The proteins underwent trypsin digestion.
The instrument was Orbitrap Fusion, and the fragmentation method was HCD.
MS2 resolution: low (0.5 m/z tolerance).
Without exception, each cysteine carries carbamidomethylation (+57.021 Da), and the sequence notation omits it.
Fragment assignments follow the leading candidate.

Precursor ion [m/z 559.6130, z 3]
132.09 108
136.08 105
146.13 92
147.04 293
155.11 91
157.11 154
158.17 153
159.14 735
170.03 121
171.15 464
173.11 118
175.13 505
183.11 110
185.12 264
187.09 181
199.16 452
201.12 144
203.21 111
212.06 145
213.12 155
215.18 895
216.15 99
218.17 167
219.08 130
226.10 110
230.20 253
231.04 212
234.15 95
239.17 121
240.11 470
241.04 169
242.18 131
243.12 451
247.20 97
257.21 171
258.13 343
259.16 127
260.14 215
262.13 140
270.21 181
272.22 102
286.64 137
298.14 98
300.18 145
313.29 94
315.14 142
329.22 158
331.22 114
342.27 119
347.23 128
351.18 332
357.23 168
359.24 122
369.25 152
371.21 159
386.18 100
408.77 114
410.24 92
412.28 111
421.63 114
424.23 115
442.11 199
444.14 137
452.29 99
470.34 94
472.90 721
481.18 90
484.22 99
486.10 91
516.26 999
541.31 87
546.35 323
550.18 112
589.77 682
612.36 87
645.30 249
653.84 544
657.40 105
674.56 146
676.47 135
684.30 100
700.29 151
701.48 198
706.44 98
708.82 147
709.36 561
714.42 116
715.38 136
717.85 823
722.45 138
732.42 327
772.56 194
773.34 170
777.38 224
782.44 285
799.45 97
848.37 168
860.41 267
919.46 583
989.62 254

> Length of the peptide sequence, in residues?
Number of residues: 15.

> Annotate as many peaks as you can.
175.13 y1 +R, 331.22 y2 +R, 701.48 y6, 351.18 y6(2+), 408.77 y7(2+) +D, 472.90 y9(2+) +GA, 516.26 y10(2+) +S, 589.77 y11(2+) +F, 653.84 y12(2+) +Q, 717.85 y13(2+) +Q, 782.44 y14(2+) +E, 243.12 b2 +LE, 371.21 b3 +Q, 715.38 b6-18, 215.18 a2, 444.14 y3 or y8(2+)

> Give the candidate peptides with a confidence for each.
LEQQFSGADEAGLRR
Confidence: confident, 99%